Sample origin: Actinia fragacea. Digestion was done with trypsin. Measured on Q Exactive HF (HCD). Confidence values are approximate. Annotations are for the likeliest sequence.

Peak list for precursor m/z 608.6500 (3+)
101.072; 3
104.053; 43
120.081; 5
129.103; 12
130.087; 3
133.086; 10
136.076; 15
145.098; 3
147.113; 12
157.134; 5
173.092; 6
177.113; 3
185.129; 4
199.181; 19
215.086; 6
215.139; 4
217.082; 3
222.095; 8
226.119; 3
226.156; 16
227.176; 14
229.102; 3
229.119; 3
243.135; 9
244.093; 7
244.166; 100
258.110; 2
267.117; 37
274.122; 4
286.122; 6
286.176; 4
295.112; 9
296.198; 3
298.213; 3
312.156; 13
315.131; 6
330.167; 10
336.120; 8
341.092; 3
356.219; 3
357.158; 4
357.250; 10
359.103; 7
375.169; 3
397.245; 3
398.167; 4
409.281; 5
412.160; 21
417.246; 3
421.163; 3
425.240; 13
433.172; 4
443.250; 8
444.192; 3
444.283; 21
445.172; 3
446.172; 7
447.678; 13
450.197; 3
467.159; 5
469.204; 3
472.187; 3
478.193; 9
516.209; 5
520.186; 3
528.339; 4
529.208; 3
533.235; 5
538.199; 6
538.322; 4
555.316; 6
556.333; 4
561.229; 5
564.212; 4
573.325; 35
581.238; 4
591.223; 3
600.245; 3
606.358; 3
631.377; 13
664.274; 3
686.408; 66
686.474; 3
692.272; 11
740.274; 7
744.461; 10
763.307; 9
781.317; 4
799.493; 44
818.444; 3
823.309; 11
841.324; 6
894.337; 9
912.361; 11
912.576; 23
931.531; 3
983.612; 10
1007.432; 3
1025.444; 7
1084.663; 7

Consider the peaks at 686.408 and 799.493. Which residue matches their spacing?
Between the peaks lies a gap of 113.085, matching leucine or isoleucine (L/I), for which the residue mass is 113.084.

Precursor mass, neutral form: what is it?
1822.928 Da. Working: subtract the proton mass 1.00728 from the m/z, then multiply by 3.

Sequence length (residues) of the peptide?
The peptide has 17 residues.

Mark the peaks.
y1 147.113; y2 244.166; y3 357.250; y4 444.283; y5 573.325; y6 686.408; y7 799.493; y8 912.576; y9 983.612; y10 1084.663; b2 295.112; b4 467.159; b5 538.199; b7 740.274; b8 841.324; b9 912.361; b10 1025.444; y1-18 129.103; y1-17 130.087; y2-18 226.156; y5-18 555.316; b5-18 520.186; b6-18 591.223; b8-18 823.309; b10-18 1007.432; a2 267.117; TA-28 internal 145.098; AL-28 internal 157.134; TA internal 173.092; AL internal 185.129; LI-28 internal 199.181; LE-28 internal 215.139; ES internal 217.082; LI internal 227.176; LE internal 243.135; GDA internal 244.093; DAA internal 258.110; AAM internal 274.122; TAL internal 286.176; ALI internal 298.213; LES-18 internal 312.156; GDAA internal 315.131; LES internal 330.167; YGD internal 336.120; ILE internal 356.219; AAMT internal 375.169; ILES internal 443.250; imm M 104.053; imm Y 136.076

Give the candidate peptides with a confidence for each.
  MYGDAAMTALILESLPK [99%]